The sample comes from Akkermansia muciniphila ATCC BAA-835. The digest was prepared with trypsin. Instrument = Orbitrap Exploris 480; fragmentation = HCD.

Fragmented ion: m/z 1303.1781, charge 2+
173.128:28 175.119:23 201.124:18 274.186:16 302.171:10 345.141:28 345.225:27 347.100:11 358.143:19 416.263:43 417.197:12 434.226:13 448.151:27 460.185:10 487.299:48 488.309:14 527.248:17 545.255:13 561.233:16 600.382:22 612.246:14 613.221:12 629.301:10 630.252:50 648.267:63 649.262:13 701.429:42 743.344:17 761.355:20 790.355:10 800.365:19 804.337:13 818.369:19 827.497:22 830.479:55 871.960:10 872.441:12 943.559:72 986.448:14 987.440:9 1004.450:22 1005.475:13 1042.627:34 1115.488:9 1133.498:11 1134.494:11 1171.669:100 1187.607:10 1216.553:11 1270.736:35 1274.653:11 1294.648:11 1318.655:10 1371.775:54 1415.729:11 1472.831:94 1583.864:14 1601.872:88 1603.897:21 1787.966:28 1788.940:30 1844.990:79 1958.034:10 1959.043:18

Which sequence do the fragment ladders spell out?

The 2+ precursor at m/z 1303.1781 corresponds to a neutral mass of 2604.342 Da.

y ladder, read from the C-terminal end, beginning with water plus a proton (19.018):
y1 175.119: +156.101 = R
y2 274.186: +99.067 = V
y3 345.225: +71.039 = A
y4 416.263: +71.038 = A
y5 487.299: +71.036 = A
y6 600.382: +113.083 = L/I
y7 701.429: +101.047 = T
y8 830.479: +129.050 = E
y9 943.559: +113.080 = L/I
y10 1042.627: +99.068 = V
y11 1171.669: +129.042 = E
y12 1270.736: +99.067 = V
y13 1371.775: +101.039 = T
y14 1472.831: +101.056 = T
y15 1601.872: +129.041 = E
y16 1787.966: +186.094 = W
y17 1844.990: +57.024 = G
Step from the final y ion to the whole peptide (MH+): 760.36 = an open gap

The b series is read from the N-terminus and starts from a proton (1.007):
b2 201.124: +200.117 = a gap consistent with L/I + S, or T + V
b3 302.171: +101.047 = T
b4 417.197: +115.026 = D
b5 545.255: +128.058 = Q
b6 648.267: +103.012 = C
b7 761.355: +113.088 = L/I
b8 818.369: +57.014 = G
b9 1004.450: +186.081 = W
b10 1133.498: +129.048 = E

What the steps support is <200.117>TDQCLGWETTVEVLETLAAAVR; they leave the rest open. L is written for L/I.

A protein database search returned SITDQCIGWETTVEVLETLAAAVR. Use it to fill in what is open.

SI accounts for the 200.117 gap (calc. 200.116).
Peptide mass: 2604.311 Da (calculated).

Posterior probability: 90%
Peak labels: 173.128 -> a2 | 175.119 -> y1 | 201.124 -> b2 | 274.186 -> y2 | 302.171 -> b3 | 345.141 -> int(TDQ) | 345.225 -> y3 | 347.100 -> int(DQC) | 416.263 -> y4 | 417.197 -> b4 | 448.151 -> int(TDQC) | 460.185 -> int(DQCI) | 487.299 -> y5 | 527.248 -> b5-H2O | 545.255 -> b5 | 600.382 -> y6 | 630.252 -> b6-H2O | 648.267 -> b6 | 701.429 -> y7 | 743.344 -> b7-H2O | 761.355 -> b7 | 800.365 -> b8-H2O | 818.369 -> b8 | 830.479 -> y8 | 943.559 -> y9 | 986.448 -> b9-H2O | 1004.450 -> b9 | 1042.627 -> y10 | 1115.488 -> b10-H2O | 1133.498 -> b10 | 1134.494 -> b10 iso1 | 1171.669 -> y11 | 1270.736 -> y12 | 1294.648 -> p-NH3++ | 1371.775 -> y13 | 1472.831 -> y14 | 1583.864 -> y15-H2O | 1601.872 -> y15 | 1787.966 -> y16 | 1844.990 -> y17 | 1958.034 -> y18 | 1959.043 -> y18 iso1